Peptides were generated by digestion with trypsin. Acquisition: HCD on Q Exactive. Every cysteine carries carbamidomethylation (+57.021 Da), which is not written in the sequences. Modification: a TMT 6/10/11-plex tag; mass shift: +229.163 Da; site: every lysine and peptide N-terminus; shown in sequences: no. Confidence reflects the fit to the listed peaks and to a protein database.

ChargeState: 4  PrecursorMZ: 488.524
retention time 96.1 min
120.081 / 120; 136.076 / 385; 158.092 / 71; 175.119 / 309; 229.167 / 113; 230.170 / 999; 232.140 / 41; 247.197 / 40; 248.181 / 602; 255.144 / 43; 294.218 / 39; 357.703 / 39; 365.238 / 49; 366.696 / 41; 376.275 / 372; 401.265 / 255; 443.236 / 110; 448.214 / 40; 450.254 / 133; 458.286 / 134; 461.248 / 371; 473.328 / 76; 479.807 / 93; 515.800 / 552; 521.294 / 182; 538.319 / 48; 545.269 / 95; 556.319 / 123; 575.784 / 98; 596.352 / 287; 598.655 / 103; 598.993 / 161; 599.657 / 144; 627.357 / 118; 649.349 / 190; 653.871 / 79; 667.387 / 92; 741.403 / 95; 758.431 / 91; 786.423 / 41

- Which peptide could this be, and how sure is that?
  #1 KVDNDYNALRER (very strong, 99%)

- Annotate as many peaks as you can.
  136.08 -> Imm-Y, 158.09 -> y1-NH3, 175.12 -> y1, 230.17 -> tag ion, 294.22 -> b1^2, 401.27 -> b3^2, 443.24 -> y3-NH3, 458.29 -> b4^2, 461.25 -> y7^2, 515.80 -> b5^2, 556.32 -> y4-NH3, 575.78 -> y9^2, 627.36 -> y5-NH3, 741.40 -> y6-NH3, 758.43 -> y6